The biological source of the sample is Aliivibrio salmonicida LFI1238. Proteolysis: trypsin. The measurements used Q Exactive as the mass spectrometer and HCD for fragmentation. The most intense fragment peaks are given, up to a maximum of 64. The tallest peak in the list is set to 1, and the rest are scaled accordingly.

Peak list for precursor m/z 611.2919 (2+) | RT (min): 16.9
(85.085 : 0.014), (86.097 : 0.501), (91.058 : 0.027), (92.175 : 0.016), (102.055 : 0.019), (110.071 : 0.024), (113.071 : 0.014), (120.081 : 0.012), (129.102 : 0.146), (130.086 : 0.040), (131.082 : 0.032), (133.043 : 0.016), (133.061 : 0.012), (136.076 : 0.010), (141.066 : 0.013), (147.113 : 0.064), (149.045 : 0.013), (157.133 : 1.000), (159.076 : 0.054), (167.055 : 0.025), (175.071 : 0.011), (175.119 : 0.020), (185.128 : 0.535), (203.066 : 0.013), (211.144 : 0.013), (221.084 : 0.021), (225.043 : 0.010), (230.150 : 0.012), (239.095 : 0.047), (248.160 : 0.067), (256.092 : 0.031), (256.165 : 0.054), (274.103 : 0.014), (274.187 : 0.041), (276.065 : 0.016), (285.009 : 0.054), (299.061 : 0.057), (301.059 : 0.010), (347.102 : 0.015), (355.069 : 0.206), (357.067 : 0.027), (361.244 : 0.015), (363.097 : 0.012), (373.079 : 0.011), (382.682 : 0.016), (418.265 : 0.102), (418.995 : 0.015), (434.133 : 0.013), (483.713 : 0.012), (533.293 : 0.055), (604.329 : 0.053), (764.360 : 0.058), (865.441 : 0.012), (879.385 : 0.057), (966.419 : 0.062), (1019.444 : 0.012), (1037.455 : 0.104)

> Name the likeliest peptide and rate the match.
AIASDC(cam)ADGLTK, probability 99%

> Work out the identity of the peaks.
86.097 (immonium L/I); 129.102 (y1-H2O); 130.086 (y1-NH3); 131.082 (internal AS-CO); 133.043 (immonium C(cam)); 141.066 (internal AS-H2O); 147.113 (y1); 157.133 (a2); 159.076 (internal AS); 175.071 (internal SD-CO); 185.128 (b2); 203.066 (internal SD); 230.150 (y2-H2O); 248.160 (y2); 256.092 (internal ASD-H2O); 256.165 (b3); 274.103 (internal ASD); 276.065 (internal DC(cam)); 347.102 (internal DC(cam)A); 361.244 (y3); 363.097 (internal SDC(cam)); 382.682 (y7^2+); 418.265 (y4); 434.133 (internal ASDC(cam)); 483.713 (y9^2+); 533.293 (y5); 604.329 (y6); 764.360 (y7); 879.385 (y8); 966.419 (y9); 1019.444 (y10-H2O); 1037.455 (y10)

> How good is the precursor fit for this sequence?
Theoretical m/z = 611.2926, thus error = -1.2 ppm.

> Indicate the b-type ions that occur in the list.
b2 and b3.

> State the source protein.
Dihydrolipoyl dehydrogenase (lpdA, B6ELF5), residues 387 to 398.

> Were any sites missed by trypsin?
It has none.